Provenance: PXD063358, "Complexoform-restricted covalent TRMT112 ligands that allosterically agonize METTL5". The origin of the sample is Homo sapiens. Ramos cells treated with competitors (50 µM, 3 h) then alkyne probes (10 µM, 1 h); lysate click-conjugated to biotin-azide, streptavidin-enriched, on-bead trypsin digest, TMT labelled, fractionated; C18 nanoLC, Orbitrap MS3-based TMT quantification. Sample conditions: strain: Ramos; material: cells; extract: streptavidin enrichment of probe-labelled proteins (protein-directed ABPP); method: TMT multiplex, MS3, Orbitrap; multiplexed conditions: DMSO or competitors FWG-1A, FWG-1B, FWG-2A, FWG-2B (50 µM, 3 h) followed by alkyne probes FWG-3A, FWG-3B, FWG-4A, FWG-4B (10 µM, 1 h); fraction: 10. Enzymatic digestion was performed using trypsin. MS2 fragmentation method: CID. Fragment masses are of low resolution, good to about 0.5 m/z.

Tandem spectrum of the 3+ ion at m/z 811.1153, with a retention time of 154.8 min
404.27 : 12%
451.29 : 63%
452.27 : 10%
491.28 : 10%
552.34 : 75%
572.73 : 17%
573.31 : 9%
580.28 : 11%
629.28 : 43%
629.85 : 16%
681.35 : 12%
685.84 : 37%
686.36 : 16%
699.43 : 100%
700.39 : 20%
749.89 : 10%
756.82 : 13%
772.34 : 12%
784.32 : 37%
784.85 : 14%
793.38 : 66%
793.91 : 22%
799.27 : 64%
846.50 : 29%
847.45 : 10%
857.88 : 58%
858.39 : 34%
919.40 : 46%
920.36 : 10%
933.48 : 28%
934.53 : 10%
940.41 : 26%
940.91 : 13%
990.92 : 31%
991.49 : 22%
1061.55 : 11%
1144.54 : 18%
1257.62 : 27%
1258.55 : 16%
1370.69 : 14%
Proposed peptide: (+304.21)-VSPDDTPGAILQSFFTK(+304.21)
Reliability: secure, 99%
Alternatives: -
Modified residues: a TMTpro tag on the N-terminus and a TMTpro tag on K17
Monoisotopic mass: 2430.3292 Da
Matched intensity: 79%
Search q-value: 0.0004
Protein: Phosphatidylinositol 4,5-bisphosphate 3-kinase catalytic subunit gamma isoform (PIK3CG, P48736)
Protein positions: 235-251
Taxon: Homo sapiens
Fragment assignments: 451.29 is y1 | 552.34 is y2 | 699.43 is y3 | 846.50 is y4 | 933.48 is y5 | 1061.55 is y6 | 756.82 is y11++ | 404.27 is b1 | 491.28 is b2 | 919.40 is b6 | 1144.54 is b9 | 572.73 is b9++ | 1257.62 is b10 | 629.28 is b10++ | 1370.69 is b11 | 685.84 is b11++ | 749.89 is b12++ | 793.38 is b13++ | 940.41 is b15++ | 990.92 is b16++ | 681.35 is y3-H2O | 784.32 is b13-H2O++ | 857.88 is b14-H2O++ | 452.27 is y1 iso1 | 700.39 is y3 iso1 | 847.45 is y4 iso1 | 920.36 is b6 iso1 | 934.53 is y5 iso1 | 1258.55 is b10 iso1